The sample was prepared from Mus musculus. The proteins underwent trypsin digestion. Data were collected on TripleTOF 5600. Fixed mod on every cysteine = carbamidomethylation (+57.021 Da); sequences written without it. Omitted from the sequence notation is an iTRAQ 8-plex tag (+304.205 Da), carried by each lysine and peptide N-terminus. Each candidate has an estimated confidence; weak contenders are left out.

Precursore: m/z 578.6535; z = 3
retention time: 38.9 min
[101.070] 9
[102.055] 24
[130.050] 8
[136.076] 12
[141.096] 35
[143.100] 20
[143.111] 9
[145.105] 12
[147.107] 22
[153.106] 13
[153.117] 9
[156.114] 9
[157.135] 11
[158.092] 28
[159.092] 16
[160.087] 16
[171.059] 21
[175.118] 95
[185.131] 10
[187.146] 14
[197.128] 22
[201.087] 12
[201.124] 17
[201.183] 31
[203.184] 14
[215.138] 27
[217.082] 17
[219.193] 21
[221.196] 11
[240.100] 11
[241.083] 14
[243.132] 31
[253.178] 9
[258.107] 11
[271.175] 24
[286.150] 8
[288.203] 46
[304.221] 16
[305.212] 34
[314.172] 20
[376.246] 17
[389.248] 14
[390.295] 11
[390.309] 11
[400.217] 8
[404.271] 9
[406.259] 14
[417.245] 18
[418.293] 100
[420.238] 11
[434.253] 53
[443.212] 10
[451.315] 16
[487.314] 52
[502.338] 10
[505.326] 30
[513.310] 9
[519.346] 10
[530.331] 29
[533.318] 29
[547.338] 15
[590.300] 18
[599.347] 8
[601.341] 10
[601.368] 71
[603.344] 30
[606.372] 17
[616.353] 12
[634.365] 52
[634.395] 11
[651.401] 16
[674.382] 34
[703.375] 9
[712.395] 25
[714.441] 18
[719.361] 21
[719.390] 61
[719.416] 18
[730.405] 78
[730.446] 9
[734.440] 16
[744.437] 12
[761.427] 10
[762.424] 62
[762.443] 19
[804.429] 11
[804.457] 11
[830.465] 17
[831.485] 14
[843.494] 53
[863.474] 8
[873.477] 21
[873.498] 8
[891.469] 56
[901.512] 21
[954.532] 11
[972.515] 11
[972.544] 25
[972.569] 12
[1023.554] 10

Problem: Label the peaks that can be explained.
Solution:
| m/z | ion |
|---|---|
| 175.118 | y1 |
| 288.203 | y2 |
| 417.245 | y3 |
| 530.331 | y4 |
| 601.368 | y5 |
| 730.405 | y6 |
| 843.494 | y7 |
| 972.544 | y8 |
| 418.293 | b1 |
| 505.326 | b2 |
| 634.365 | b3 |
| 762.424 | b4 |
| 891.469 | b5 |
| 158.092 | y1-NH3 |
| 271.175 | y2-NH3 |
| 400.217 | y3-NH3 |
| 513.310 | y4-NH3 |
| 712.395 | y6-H2O |
| 954.532 | y8-H2O |
| 487.314 | b2-H2O |
| 616.353 | b3-H2O |
| 873.477 | b5-H2O |
| 390.295 | a1 |
| 606.372 | a3 |
| 863.474 | a5 |
| 201.087 | internal-EA |
| 215.138 | internal-EL-CO |
| 217.082 | internal-SE |
| 243.132 | internal-EL |
| 258.107 | internal-EQ |
| 314.172 | internal-LEA |
| 443.212 | internal-ELEA |
| 101.070 | immonium Q |
| 102.055 | immonium E |
| 305.212 | whole tag |

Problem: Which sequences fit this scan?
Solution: LSEQELEALELR
Posterior probability: 99%
Likely also present: EIGDIAGVADVTIR, 3+, precursor 578.32. Ions: y3 389.248, b2 547.338, y5 603.344, y6 674.382, b4 719.390, y8 830.465, y9 901.512